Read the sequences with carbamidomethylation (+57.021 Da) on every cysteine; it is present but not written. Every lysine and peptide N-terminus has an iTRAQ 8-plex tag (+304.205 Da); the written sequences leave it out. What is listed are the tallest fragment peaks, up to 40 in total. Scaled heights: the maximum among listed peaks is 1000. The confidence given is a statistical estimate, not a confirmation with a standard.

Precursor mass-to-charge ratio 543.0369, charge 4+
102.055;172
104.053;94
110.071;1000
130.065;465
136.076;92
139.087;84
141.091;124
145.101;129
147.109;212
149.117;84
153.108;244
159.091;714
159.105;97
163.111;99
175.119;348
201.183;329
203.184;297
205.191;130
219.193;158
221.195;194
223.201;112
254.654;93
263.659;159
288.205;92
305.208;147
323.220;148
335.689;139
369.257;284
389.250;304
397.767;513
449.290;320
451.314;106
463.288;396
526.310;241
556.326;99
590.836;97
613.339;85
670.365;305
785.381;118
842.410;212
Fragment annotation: 102.06 = E immonium, 104.05 = M immonium, 110.07 = H immonium, 159.09 = W immonium, 175.12 = y1, 254.65 = y4-H2O++, 263.66 = y4++, 288.21 = y2, 335.69 = y6++, 369.26 = b1++, 389.25 = y3, 397.77 = b2++, 463.29 = b3++, 526.31 = y4, 556.33 = b4++, 590.84 = b5-H2O++, 613.34 = y5, 670.37 = y6, 785.38 = y7, 842.41 = y8
Plausible peptides:
1. KGMWSEGN(+0.98)GSHTIR 99%
Modifications: deamidation on N8
Mass error: -3.4 ppm
Explained intensity: 60%
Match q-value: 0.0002
Observed mass: 2168.118 Da
Order not shown by the fragments: S5-E6

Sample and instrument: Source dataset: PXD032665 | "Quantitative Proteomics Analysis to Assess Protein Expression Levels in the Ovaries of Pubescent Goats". Material from Capra hircus was analysed. Sample conditions: strain: Anhui white goat; material: ovary; itraq mix: prepubertal and pubertal ovaries. Digestion: trypsin. The instrument used was Q Exactive HF.